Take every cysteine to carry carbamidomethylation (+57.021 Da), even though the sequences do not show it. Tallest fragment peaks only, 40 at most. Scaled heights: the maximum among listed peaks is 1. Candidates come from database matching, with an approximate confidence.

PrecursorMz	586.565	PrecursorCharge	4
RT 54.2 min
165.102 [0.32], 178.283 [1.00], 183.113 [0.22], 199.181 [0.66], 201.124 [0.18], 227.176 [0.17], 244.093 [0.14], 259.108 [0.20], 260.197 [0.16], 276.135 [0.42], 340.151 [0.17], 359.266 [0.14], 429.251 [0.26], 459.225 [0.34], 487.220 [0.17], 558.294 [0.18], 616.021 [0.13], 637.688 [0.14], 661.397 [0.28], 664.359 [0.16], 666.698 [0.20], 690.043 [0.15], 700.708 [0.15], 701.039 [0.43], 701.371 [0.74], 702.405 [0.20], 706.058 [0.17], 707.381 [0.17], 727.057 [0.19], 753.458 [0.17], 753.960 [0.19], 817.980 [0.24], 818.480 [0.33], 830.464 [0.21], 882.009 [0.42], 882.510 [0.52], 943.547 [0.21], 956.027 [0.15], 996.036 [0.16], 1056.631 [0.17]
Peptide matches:
* FQASM[Oxidation]GAEAIHKLLQDIDLVK (near certain)
Formula: C104H171N27O32S
Cleavages seen: 10 of 20
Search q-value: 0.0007
Measured neutral mass: 2342.231 Da
Explained peaks:
  359.27 y3 +LVK
  702.41 y6 +DID
  830.46 y7 +Q
  943.55 y8 +L
  1056.63 y9 +L
  661.40 y11++ +HK
  753.46 y13++ +AI
  817.98 y14++ +E
  882.01 y16++ +GA
  690.04 y19+++ +ASM[Oxidation]
  276.14 b2 +FQ
  259.11 b2-NH3
  753.96 y13++ isotope
  818.48 y14++ isotope
  882.51 y16++ isotope

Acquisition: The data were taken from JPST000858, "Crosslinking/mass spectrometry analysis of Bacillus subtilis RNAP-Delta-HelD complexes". Recorded for this sample: organism: Bacillus subtilis; material: purified RNA polymerase complex; genotype: RNAP from helD and rpoE (delta) deletion strain; treatment: HelD added; extract: SEC-enriched crosslinked peptides; fraction: SEC fraction 6. The proteins were cleaved with trypsin. MS used: Orbitrap Fusion Lumos.